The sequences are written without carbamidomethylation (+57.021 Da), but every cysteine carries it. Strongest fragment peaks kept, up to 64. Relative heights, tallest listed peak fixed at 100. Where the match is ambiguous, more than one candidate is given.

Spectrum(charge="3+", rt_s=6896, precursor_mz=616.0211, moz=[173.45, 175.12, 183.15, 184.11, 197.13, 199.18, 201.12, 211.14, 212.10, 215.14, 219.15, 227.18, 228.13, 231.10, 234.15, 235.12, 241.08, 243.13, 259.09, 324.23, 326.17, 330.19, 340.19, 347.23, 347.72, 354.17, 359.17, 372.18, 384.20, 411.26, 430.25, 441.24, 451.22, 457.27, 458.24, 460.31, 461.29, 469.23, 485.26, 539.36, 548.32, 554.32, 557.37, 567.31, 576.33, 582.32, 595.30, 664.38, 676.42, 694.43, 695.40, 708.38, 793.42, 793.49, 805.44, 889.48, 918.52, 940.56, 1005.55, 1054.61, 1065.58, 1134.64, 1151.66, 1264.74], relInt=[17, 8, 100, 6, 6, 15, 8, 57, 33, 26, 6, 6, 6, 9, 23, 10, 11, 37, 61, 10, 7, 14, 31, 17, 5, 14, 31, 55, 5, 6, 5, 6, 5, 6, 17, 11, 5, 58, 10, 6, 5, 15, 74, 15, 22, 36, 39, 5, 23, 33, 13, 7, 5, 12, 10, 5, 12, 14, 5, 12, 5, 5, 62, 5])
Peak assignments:
- y2, 234.15
- y3, 347.23
- y4, 460.31
- y5, 557.37
- y6, 694.43
- y6++, 347.72
- y7, 793.49
- y8, 940.56
- y9, 1054.61
- y10, 1151.66
- y10++, 576.33
- y11, 1264.74
- b2, 211.14
- b3, 340.19
- b4, 469.23
- b5, 582.32
- b6, 695.40
- y5-H2O, 539.36
- y6-H2O, 676.42
- b4-H2O, 451.22
- a2, 183.15
- a4, 441.24
- a5, 554.32
- int PN-CO, 184.11
- int II-CO, 199.18
- int LS, 201.12
- int PN, 212.10
- int LE-CO, 215.14
- int II, 227.18
- int EE-CO, 231.10
- int HP, 235.12
- int EE-H2O, 241.08
- int LE, 243.13
- int EE, 259.09
- int IIP, 324.23
- int LEE-H2O, 354.17
- int PNF, 359.17
- int LEE, 372.18
- int FVH, 384.20
- int PLLS, 411.26
- int PNFV, 458.24
- int HPLL, 461.29
- int LEEI, 485.26
- int PNFVH, 595.30
Best hit: PLEEIIPNFVHPLLSK
How sure: almost certain
Other candidates: none found
Chemical formula: C88H140N20O23
Explained intensity: 87%
Cleavages seen: 13 of 15
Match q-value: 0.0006
Protein: Bifunctional folate synthesis protein (folK, D5RF45)
Residues: 245-260
Taxon: Fusobacterium nucleatum
Precursor neutral mass: 1845.041 Da
Order not shown by the fragments: P1-L2, S15-K16

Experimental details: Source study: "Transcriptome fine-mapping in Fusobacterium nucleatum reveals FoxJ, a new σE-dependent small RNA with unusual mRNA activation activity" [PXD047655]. Sample origin: Fusobacterium nucleatum subsp. nucleatum ATCC 23726. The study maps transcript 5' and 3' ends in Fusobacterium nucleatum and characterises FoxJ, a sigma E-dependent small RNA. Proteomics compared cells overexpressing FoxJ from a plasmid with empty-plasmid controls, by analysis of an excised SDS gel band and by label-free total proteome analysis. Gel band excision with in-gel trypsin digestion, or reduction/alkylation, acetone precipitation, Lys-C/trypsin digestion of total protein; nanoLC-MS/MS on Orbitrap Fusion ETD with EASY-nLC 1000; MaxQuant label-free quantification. Conditions of this sample: strain: ATCC 23726; material: cells; genome: NZ_CP028109.1. Protease for the digest: trypsin. Acquisition details: instrument Orbitrap Fusion, fragmentation HCD.